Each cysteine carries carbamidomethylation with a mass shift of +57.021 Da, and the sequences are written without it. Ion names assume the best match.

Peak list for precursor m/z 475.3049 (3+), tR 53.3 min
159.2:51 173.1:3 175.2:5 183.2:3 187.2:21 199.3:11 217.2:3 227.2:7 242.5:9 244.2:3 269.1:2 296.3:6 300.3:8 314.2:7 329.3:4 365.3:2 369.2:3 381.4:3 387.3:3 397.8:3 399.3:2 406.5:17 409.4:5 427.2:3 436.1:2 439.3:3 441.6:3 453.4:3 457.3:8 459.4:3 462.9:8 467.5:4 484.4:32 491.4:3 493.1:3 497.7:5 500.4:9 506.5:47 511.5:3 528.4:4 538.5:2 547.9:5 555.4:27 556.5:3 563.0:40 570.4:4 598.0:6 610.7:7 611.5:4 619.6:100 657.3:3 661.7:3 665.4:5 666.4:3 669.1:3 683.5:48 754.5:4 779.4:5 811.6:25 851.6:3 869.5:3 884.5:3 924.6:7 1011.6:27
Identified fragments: 159.2 [a2]; 175.2 [y1]; 187.2 [b2]; 300.3 [b3]; 387.3 [y3]; 406.5 [y7++]; 462.9 [y8++]; 484.4 [y4]; 500.4 [b5]; 506.5 [y9++]; 555.4 [y5]; 556.5 [y5 isotope]; 563.0 [y10++]; 619.6 [y11++]; 669.1 [y12++]; 683.5 [y6]; 811.6 [y7]; 851.6 [b8-H2O]; 869.5 [b8]; 924.6 [y8]; 1011.6 [y9]
Putative peptide: SVLISLKQAPLVR
Estimated confidence: 99%
Modified residues: none; Calculated mass: 1422.8922 Da; Error: +0.4 ppm; Explained intensity: 73%; From protein: Clathrin light chain (CLTA, A0A6J0TFA1); Position in protein: 236-248; Order not shown by the fragments: L11-V12

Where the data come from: Organism of origin: Pogona vitticeps. Proteolysis was carried out with trypsin. Acquisition was done on Orbitrap Fusion Lumos. Fragment m/z values are accurate only to about 0.5.